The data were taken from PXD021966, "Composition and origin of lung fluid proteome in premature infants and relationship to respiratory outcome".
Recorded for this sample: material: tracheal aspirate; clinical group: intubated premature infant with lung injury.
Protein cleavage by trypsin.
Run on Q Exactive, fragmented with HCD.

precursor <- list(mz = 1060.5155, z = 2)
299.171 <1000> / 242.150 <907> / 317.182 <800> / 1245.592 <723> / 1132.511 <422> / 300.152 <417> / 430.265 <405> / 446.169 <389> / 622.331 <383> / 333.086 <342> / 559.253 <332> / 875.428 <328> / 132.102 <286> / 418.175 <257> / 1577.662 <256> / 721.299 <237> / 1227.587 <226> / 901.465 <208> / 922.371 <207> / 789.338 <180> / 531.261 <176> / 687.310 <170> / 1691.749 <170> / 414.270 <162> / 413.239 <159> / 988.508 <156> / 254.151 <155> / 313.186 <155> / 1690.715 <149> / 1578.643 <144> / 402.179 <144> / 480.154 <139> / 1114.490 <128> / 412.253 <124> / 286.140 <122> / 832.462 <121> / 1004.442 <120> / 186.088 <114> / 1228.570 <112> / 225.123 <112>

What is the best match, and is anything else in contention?
- AGIC(cam)FGDSGGPLIC(cam)DGIIQGI, 0.99

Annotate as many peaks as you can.
y1 at 132.102; y3 at 317.182; y4 at 430.265; y8 at 875.428; y9 at 988.508; b3 at 242.150; b4 at 402.179; b7 at 721.299; b10 at 922.371; b12 at 1132.511; b13 at 1245.592; b16 at 1577.662; y3-18 at 299.171; y3-17 at 300.152; y4-18 at 412.253; y4-17 at 413.239; b12-18 at 1114.490; b13-18 at 1227.587; int(QG) at 186.088; int(DGI) at 286.140; int(C(cam)DG) at 333.086; int(IC(cam)DG) at 446.169; int(C(cam)FGD) at 480.154

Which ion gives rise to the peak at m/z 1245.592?
m/z 1245.592 is labelled b13, which refers to the first 13 residues (AGICFGDSGGPLI), charge 1+.

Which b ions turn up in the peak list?
b3, b4, b7, b10, b12, b13 and b16.

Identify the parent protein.
Myeloblastin (PRTN3, P24158), residues 196 to 216.